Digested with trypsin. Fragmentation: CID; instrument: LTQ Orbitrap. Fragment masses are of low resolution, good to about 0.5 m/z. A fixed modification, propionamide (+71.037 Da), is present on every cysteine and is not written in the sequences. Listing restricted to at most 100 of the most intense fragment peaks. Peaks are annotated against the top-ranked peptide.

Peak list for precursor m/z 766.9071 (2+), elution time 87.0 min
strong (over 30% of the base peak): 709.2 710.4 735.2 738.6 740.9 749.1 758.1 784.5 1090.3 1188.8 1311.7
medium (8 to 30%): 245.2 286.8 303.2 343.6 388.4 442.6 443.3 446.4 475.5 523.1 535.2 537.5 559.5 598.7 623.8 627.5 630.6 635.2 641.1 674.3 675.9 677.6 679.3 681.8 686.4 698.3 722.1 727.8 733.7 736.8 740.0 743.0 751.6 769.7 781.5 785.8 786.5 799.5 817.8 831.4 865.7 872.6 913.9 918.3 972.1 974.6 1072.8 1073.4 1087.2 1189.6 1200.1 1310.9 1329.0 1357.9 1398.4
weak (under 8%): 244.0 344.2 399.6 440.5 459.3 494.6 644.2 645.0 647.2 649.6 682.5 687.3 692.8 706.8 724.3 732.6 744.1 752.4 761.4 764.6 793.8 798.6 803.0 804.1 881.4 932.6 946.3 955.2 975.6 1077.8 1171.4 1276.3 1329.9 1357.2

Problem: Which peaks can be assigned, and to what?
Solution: 831.4 [y8+], 918.3 [y9+ +S], 1090.3 [y11+ +DG], 245.2 [b2+ +ML], 344.2 [b3+ +V], 443.3 [b4+ +V], 1073.4 [y11-NH3+], 1171.4 [y12-H2O+], 946.3 [a10+], 758.1 [precursor-H2O++]

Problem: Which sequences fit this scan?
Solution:
  MLVVDGSGNTLLEGK (good, 90%)

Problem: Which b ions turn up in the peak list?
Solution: b2, b3 and b4.

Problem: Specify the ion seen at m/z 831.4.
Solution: The peak at m/z 831.4 is assigned to y8+, which represents the last 8 residues (GNTLLEGK), charge 1+.